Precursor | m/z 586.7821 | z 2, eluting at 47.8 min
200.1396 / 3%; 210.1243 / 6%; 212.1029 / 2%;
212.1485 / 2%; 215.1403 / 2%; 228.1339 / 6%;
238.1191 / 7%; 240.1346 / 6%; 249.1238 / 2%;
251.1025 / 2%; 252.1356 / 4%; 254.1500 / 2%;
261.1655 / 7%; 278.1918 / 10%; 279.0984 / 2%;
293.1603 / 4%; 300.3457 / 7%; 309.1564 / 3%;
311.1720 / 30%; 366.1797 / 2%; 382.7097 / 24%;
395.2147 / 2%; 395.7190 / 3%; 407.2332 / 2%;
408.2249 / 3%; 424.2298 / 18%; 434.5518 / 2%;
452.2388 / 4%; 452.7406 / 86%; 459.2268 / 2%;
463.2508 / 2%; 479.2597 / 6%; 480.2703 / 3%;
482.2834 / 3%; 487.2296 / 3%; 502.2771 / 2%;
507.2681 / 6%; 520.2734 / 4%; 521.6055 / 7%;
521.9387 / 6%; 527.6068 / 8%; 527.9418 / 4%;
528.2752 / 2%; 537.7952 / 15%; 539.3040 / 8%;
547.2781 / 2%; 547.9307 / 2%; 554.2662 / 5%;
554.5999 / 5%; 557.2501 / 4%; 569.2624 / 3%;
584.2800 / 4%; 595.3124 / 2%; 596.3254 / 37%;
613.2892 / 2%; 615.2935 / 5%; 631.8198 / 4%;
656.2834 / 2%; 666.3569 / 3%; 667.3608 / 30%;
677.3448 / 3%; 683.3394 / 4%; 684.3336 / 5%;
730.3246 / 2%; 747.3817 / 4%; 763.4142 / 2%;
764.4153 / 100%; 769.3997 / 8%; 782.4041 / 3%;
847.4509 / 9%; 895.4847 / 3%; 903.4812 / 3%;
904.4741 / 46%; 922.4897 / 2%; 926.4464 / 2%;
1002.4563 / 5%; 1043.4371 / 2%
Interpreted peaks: 200.14 is a3 | 210.12 is b3-H2O | 228.13 is b3 | 261.17 is y2-NH3 | 278.19 is y2 | 311.17 is b4-H3PO4 | 382.71 is y8++ | 408.22 is b5-H3PO4 | 424.23 is y9-H3PO4++ | 452.74 is y10-H3PO4++ | 479.26 is b6-H3PO4 | 482.28 is y4 | 487.23 is internal PAGGGF | 502.28 is y11-H3PO4++ | 537.80 is prec-H3PO4++ | 539.30 is y5 | 596.33 is y6 | 667.36 is y7 | 747.38 is y8-NH3 | 764.42 is y8 | 847.45 is y9-H3PO4 | 904.47 is y10-H3PO4 | 1002.46 is y10
Rank 1: AVGT(+79.97)PAGGGFPR(+6.02)
Match confidence: almost certain, 99%
Mass error: +1.2 ppm
Intensity explained: 71%
Backbone bonds with an ion: 8 of 11
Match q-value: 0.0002
Protein match: mRNA decay activator protein ZFP36L1 (ZFP36L1, Q07352)
Measured neutral mass: 1171.550 Da

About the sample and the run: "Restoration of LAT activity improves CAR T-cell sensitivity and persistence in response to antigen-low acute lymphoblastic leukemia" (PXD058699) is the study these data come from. Taxon: Homo sapiens. The sample: strain: Jurkat (CD22BBz CAR clone) co-incubated with NALM6; material: cells; time: 15 min co-incubation; extract: phosphopeptides (TiO2 and Fe-NTA enrichment); fraction: high pH fraction 6. The proteins had been digested by trypsin. The mass spectrometer used was Q Exactive HF-X, with HCD as the fragmentation method.